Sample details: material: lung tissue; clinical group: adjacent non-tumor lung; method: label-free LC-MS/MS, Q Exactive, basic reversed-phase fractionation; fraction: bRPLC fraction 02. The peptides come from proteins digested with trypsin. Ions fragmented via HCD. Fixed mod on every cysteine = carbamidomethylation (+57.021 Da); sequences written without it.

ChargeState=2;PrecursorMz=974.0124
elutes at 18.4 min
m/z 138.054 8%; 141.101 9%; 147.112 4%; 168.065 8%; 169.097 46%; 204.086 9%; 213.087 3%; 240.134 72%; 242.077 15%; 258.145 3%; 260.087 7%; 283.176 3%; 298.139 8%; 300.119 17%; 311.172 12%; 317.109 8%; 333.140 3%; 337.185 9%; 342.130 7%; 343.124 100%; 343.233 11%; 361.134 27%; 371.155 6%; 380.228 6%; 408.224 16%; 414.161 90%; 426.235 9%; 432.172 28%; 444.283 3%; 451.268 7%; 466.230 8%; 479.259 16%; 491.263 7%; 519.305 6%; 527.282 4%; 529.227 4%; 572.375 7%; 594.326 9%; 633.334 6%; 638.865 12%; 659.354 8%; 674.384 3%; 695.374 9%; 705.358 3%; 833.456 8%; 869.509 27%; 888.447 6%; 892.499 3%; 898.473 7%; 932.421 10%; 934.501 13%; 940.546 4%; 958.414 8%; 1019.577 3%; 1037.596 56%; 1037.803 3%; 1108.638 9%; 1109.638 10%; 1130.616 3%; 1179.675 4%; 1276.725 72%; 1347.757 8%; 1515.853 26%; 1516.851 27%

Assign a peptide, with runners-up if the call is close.
[Carbamyl]-SETAPAAPAAPAPAEKTPVK (0.99)

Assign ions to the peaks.
141.101 [internal AP-CO] | 147.112 [y1] | 169.097 [internal AP] | 240.134 [internal APA] | 242.077 [b2-H2O] | 258.145 [internal EK] | 260.087 [b2] | 298.139 [internal PAE] | 311.172 [internal APAA] | 333.140 [a3] | 337.185 [internal PAAP] | 343.124 [b3-H2O] | 343.233 [y3] | 361.134 [b3] | 408.224 [internal PAAPA] | 414.161 [b4-H2O] | 426.235 [internal PAEK] | 432.172 [b4] | 444.283 [y4] | 466.230 [internal PAPAE] | 479.259 [internal PAAPAA] | 519.305 [y10^2] | 527.282 [internal PAEKT] | 529.227 [b5] | 572.375 [y5] | 594.326 [internal PAPAEK] | 638.865 [y13^2] | 674.384 [y14^2] | 869.509 [y8] | 940.546 [y9] | 1019.577 [y10-H2O] | 1037.596 [y10] | 1108.638 [y11] | 1109.638 [y11 M+1] | 1179.675 [y12] | 1276.725 [y13] | 1347.757 [y14] | 1515.853 [y16] | 1516.851 [y16 M+1]

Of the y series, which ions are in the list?
y1, y3, y4, y5, y8, y9, y10, y11, y12, y13, y14 and y16.